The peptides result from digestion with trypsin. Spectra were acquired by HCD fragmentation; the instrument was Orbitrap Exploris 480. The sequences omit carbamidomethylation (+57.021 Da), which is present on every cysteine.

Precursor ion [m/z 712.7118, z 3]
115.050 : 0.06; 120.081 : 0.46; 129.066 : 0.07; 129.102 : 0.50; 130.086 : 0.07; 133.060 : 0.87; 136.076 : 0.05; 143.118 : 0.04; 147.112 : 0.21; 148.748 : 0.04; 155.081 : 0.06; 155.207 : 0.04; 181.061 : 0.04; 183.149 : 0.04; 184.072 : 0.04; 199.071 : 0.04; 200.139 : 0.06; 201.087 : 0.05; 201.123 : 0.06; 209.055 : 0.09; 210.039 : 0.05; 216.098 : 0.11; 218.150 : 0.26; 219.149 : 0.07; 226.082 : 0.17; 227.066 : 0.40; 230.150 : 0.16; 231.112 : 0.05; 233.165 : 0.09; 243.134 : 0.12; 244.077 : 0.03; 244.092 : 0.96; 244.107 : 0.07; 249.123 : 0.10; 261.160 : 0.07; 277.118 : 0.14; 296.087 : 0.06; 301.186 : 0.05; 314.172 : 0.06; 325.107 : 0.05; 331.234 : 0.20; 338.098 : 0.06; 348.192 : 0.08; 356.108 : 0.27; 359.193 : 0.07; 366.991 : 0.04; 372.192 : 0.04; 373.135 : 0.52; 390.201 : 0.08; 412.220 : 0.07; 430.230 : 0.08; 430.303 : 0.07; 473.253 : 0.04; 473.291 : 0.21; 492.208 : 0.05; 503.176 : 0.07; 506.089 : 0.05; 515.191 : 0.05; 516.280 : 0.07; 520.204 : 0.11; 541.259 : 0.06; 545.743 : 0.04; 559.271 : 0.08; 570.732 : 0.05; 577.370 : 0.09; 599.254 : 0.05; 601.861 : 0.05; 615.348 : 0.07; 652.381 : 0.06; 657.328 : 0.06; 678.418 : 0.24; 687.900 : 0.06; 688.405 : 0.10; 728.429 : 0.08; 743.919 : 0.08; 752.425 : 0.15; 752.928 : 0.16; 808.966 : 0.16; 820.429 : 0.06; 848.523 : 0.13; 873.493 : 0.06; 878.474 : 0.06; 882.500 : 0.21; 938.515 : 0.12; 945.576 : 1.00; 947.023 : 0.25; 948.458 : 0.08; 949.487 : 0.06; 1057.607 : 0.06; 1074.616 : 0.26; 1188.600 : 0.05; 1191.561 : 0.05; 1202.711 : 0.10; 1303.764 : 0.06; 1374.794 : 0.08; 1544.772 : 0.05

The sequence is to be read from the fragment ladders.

The 3+ precursor at m/z 712.7118 corresponds to a neutral mass of 2135.114 Da.

y fragments, read from the C-terminus, starting with one water and one proton (19.018):
y1 147.112: +128.094 = K
y2 218.150: +71.038 = A
y3 331.234: +113.084 = L/I
y4 430.303: +99.069 = V
y5 577.370: +147.067 = F
y6 678.418: +101.048 = T
y8 848.523: +170.105 = a gap that may be A + V, or G + L/I (this step gives no order)
y9 945.576: +97.053 = P
y10 1074.616: +129.040 = E
y11 1202.711: +128.095 = K
y12 1303.764: +101.053 = T
y13 1374.794: +71.030 = A
Remainder from the last y ion to MH+: 761.33 = a stretch that the mass alone does not identify

b ions in order from the N-terminus, measured from a proton (1.007):
b2 244.092: +243.085 = a gap that may be D + Q, or E + N, or G + W (this step gives no order)
b3 373.135: +129.043 = E
b4 520.204: +147.069 = F
b? 1191.561: +671.357 = a stretch that the mass alone does not identify

Given the precursor mass, the b ion at 520.204 and the y ion at 1374.794 break bonds that are 242.13 apart: a gap that may be E + L/I, or K + N (this step gives no order)

Sequence with mass gaps: <243.085>EF<242.13>ATKEP<170.105>TFVLAK. Leu and Ile weigh the same, so both are written L.

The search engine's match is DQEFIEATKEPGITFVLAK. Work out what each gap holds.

243.085 Da is DQ, whose residues add up to 243.086.
242.13 Da is IE, whose residues add up to 242.127.
170.105 Da is GI, whose residues add up to 170.106.
Peptide mass: 2135.115 Da (calculated).

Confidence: secure
Fragment assignments:
- 945.58: y9
- 244.09: b2
- 373.14: b3
- 129.10: y1-H2O
- 120.08: F immonium
- 227.07: b2-NH3
- 356.11: b3-NH3
- 218.15: y2
- 1074.62: y10
- 947.02: y17^2+
- 678.42: y6
- 882.50: y16^2+
- 147.11: y1
- 473.29: y9^2+
- 331.23: y3
- 226.08: b2-H2O
- 808.97: y15^2+
- 230.15: internal-TK
- 752.93: y14^2+ 13C
- 752.43: y14^2+
- 277.12: internal-EF
- 848.52: y8
- 938.52: y17-NH3^2+
- 243.13: internal-IE
- 520.20: b4
- 216.10: a2
- 249.12: internal-TF
- 1202.71: y11
- 688.41: y13^2+ 13C
- 233.17: internal-FI-CO
- 577.37: y5
- 430.23: internal-EATK
- 390.20: internal-EFI
- 348.19: internal-TFV
- 1374.79: y13
- 516.28: internal-PGITF
- 412.22: internal-KEPG
- 503.18: b4-NH3
- 261.16: internal-FI
- 430.30: y4
- 130.09: y1-NH3
- 359.19: internal-TKE
- 615.35: internal-PGITFV
- 1303.76: y12
- 201.12: y2-NH3
- 873.49: y16-H2O^2+
- 155.08: internal-PG
- 687.90: y13^2+
- 314.17: internal-IEA
- 652.38: y12^2+
- 200.14: y2-H2O
- 1191.56: b10
- 601.86: y11^2+
- 231.11: internal-TF-H2O
- 301.19: internal-ATK
- 201.09: internal-EA
- 492.21: a4
- 372.19: internal-EFI-H2O